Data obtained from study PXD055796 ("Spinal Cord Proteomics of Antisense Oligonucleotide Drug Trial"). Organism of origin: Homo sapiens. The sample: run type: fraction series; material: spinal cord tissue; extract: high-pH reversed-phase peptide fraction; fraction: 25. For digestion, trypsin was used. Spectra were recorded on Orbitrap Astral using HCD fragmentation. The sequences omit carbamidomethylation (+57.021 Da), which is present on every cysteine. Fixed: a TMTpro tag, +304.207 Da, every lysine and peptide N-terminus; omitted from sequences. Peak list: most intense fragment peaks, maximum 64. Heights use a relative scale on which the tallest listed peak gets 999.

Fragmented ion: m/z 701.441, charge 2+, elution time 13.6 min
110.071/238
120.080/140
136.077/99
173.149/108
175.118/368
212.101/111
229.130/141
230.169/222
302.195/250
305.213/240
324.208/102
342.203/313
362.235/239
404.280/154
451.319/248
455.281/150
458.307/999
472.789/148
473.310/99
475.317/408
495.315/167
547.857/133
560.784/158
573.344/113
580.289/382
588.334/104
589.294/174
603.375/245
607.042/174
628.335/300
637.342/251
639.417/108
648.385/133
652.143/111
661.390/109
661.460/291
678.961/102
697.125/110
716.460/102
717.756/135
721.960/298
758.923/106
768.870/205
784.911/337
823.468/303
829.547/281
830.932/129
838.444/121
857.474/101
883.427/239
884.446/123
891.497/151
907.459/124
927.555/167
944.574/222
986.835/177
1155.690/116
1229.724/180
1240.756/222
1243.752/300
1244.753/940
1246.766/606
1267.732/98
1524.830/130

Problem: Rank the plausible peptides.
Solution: GLQLLDVLAR (99%)

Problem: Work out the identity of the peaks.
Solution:
458.31 → y_4
475.32 → b_2
175.12 → y_1
342.20 → int(LLD)
829.55 → b_5
603.38 → b_3
305.21 → intact tag
362.24 → b_1
944.57 → b_6
927.56 → y_8
455.28 → y_8-H2O^2+
229.13 → y_2-NH3
716.46 → b_4

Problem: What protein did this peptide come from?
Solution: Inverted formin-2 (INF2, Q27J81), residues 223 to 232.

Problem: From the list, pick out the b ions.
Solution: b1, b2, b3, b4, b5 and b6.

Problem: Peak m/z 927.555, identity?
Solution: Peak m/z 927.555 -> y_8: the last 8 residues (QLLDVLAR), charge 1+.

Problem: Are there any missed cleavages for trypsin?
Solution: The peptide contains none.